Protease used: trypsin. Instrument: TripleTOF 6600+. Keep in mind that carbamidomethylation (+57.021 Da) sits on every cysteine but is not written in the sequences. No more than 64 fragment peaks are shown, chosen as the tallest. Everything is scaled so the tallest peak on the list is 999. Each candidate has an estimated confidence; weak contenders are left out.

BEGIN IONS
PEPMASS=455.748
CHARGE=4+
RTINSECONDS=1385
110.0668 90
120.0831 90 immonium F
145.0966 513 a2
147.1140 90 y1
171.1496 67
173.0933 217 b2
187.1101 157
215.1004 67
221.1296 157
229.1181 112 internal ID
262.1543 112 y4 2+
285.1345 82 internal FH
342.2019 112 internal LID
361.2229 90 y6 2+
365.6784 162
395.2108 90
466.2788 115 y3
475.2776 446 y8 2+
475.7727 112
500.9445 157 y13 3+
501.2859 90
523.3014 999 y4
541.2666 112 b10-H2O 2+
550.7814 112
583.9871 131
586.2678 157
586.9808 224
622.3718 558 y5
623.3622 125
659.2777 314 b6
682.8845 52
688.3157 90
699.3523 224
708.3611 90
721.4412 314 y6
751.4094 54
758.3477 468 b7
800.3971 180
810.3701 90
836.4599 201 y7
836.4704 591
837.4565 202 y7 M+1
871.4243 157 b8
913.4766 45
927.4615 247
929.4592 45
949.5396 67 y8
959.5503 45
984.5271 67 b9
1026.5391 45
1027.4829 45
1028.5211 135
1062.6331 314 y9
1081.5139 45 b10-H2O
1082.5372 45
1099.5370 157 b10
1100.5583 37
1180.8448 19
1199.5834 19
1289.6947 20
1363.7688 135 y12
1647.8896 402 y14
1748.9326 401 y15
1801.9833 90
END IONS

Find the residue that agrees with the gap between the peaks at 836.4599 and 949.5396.
Gap of 113.0797 observed, consistent with residue mass 113.0841 for leucine or isoleucine (L/I).

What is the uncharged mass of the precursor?
1818.963 Da, found by subtracting 1.00728 from the m/z and multiplying the difference by 4.

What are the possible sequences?
1) ATFHSDVLIDVVGYRK	0.99